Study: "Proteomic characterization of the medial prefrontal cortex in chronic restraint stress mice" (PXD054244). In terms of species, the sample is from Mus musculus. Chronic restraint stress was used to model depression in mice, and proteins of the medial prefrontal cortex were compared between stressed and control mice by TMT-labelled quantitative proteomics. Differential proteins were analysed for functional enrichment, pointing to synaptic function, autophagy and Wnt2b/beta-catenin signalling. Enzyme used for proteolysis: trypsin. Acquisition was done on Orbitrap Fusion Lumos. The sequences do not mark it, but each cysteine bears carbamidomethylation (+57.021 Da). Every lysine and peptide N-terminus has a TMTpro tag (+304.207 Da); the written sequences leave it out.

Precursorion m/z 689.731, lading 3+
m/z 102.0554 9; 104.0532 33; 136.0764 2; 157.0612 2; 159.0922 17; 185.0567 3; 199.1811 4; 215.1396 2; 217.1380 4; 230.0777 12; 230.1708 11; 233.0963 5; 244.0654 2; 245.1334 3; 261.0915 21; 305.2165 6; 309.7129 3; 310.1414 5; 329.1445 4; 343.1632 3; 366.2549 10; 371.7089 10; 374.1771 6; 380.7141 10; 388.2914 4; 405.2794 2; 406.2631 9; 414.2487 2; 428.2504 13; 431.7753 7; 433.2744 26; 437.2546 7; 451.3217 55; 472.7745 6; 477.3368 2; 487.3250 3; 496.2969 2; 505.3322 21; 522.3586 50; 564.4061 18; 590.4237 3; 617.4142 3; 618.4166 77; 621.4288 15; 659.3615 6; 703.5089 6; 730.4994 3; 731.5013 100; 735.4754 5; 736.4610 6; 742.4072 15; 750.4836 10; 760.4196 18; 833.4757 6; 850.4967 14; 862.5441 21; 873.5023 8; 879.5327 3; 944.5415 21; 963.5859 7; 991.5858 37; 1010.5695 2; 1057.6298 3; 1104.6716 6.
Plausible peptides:
- QPETLAIMEWLK, fairly high, 90%
Calculated monoisotopic mass: 2066.1731 Da
Explained intensity: 31%
Cleavages seen: 9 of 11
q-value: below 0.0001
Protein's organism: Mus musculus
Observed mass: 2066.171 Da
Stretches of unproven order: P2-T4
Matched peaks:
451.3217: y1
564.4061: y2
750.4836: y3
879.5327: y4
1010.5695: y5
433.2744: b1
760.4196: b4
873.5023: b5
944.5415: b6
1057.6298: b7
742.4072: b4-H2O
405.2794: a1
374.1771: internal IME
102.0554: immonium E
104.0532: immonium M
159.0922: immonium W
305.2165: intact tag